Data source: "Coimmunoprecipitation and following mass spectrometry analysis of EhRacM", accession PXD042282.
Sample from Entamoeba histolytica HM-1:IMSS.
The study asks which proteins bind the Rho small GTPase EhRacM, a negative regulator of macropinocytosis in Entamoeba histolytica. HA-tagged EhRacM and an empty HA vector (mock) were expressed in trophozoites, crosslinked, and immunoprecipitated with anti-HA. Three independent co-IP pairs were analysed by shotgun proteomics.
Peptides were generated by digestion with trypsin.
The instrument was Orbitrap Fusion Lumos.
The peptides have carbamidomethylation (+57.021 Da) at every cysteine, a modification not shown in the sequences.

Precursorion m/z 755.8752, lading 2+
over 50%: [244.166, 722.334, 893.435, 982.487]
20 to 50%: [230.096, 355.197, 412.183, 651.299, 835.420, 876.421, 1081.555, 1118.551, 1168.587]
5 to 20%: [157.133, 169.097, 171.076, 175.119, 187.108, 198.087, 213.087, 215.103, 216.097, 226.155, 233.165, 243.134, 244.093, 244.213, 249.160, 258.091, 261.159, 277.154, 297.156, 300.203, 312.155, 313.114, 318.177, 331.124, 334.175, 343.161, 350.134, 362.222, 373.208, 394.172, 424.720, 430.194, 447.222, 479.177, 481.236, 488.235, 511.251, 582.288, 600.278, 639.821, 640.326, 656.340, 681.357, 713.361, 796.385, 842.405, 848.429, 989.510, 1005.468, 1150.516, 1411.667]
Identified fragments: 244.166 [y2], 373.208 [y3], 488.235 [y4], 651.299 [y5], 722.334 [y6], 835.420 [y7], 982.487 [y8], 1081.555 [y9], 1168.587 [y10], 1411.667 [y12], 215.103 [b2], 343.161 [b3], 430.194 [b4], 226.155 [y2-18], 355.197 [y3-18], 639.821 [y11-18^2+], 412.183 [b4-18], 511.251 [b5-18], 187.108 [a2], 198.087 [internal QS-18], 216.097 [internal QS], 233.165 [internal FI-28], 244.093 [internal DQ], 261.159 [internal FI], 313.114 [internal DQS-18], 331.124 [internal DQS], 334.175 [internal SVF], 350.134 [internal AYD], 479.177 [internal AYDE], 640.326 [y11-18^2+ isotope]
Proposed sequence: VDQSVFIAYDEPK, probability 0.99
PTMs: none
Chemical formula: C69H103N15O23
Calculated monoisotopic mass: 1509.7351 Da
Share of listed intensity explained: 58%
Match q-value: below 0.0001
Protein: glycine--tRNA ligase (EHI_073460, C4LXL0)
Taxon: Entamoeba histolytica
Observed mass: 1509.736 Da
Residues whose order the peaks leave open: P12-K13
Likely interfering peptide: YLIEHGYLEPCPDVTYNGK [z=3] - 277.154 [b2], 318.177 [y3], 582.288 [y5], 656.340 [b5], 681.357 [y6], 713.361 [b6], 796.385 [y7], 876.421 [b7], 893.435 [y8], 989.510 [b8], 1118.551 [b9], 1150.516 [y10]